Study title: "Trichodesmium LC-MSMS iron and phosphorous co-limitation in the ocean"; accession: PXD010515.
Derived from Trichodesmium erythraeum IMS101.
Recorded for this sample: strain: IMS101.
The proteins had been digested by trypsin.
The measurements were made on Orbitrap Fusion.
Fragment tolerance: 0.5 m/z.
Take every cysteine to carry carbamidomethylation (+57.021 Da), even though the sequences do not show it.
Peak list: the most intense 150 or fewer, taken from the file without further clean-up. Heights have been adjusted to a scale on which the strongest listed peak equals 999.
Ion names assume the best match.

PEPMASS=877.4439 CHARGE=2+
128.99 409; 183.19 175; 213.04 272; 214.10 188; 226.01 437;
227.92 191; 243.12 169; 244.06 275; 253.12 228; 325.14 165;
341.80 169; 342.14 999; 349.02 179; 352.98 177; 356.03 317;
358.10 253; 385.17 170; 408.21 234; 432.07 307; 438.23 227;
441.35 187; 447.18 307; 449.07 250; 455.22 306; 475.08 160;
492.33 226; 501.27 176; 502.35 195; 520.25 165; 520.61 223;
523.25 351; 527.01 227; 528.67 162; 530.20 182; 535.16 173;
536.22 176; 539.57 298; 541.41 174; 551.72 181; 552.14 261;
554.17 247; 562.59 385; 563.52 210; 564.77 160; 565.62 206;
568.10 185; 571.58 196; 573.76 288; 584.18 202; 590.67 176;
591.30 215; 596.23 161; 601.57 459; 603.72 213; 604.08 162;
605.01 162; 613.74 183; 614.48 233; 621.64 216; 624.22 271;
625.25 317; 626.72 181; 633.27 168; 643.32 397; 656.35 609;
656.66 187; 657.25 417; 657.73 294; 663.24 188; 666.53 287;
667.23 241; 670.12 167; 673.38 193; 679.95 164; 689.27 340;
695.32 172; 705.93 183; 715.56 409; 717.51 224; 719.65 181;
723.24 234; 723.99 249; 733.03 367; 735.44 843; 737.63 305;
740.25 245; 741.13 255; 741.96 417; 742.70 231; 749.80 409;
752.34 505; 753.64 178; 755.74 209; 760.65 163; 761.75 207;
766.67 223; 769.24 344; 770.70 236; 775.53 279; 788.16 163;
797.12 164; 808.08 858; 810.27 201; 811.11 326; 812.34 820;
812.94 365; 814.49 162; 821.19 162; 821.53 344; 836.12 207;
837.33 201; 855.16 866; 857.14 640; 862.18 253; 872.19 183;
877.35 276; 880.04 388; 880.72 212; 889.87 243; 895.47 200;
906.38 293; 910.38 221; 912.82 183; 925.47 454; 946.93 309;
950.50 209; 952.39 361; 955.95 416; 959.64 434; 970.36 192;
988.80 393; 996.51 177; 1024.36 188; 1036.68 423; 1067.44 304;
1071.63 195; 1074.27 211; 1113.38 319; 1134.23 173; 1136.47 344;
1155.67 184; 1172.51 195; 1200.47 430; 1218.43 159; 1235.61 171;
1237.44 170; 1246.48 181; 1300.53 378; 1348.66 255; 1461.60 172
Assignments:
y5 624.22
y6 752.34
y8 970.36
y10 1200.47
b3 342.14
b4 455.22
b5 554.17
y1-H2O 128.99
b3-NH3 325.14
b5-H2O 536.22
b13-H2O 1461.60
y3 or b4-NH3 438.23
Proposed sequence: VNQLVTEAM(+15.99)QDAYKK
Reliability: 0.99
Chemical formula: C75H124N20O26S; Monoisotopic mass: 1752.8716 Da; Intensity explained: 10%; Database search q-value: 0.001; Protein: Nucleoid-associated protein Tery_4027 (Tery_4027, Q10XH9); Protein's organism: Trichodesmium erythraeum; Stretches of unproven order: V1-Q3, T6-E7, A8-M9, D11-K15